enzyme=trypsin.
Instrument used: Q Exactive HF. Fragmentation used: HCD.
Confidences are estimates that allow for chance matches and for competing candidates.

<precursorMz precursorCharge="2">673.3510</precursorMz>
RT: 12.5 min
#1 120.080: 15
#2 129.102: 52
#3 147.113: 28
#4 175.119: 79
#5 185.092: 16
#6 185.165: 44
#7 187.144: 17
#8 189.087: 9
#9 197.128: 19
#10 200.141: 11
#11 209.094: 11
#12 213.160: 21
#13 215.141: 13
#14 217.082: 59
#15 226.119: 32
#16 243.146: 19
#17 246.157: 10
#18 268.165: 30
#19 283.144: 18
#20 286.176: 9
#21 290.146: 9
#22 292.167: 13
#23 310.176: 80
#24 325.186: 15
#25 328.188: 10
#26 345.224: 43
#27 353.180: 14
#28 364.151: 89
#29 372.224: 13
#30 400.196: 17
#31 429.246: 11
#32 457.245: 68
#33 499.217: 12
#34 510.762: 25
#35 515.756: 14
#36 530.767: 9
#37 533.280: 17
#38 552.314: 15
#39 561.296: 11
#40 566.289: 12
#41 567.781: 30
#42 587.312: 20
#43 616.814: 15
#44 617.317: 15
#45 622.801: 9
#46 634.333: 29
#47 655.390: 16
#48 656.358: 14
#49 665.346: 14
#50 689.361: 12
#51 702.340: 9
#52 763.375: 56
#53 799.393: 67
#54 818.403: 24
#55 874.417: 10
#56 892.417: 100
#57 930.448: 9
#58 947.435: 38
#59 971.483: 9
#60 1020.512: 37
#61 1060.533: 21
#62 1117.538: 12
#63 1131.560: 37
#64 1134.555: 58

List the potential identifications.
LTALEEQEKER, very high

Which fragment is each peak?
175.119,y1
187.144,a2
197.128,b2-H2O
215.141,b2
268.165,b3-H2O
286.176,b3
530.767,y8 2+
561.296,y4
566.289,y9 2+
616.814,y10 2+
617.317,y10 2+ isotope
689.361,y5
818.403,y6
947.435,y7
1060.533,y8
1131.560,y9
Probable second peptide in the scan: AKPSPAPPPTTTAPDASGPQK, charge 3, m/z 672.68; its peaks: y1 147.113, b2 200.141, y3 372.224, y4 429.246, b6 552.314, y6 587.312, y7 702.340, y8 799.393, y10 971.483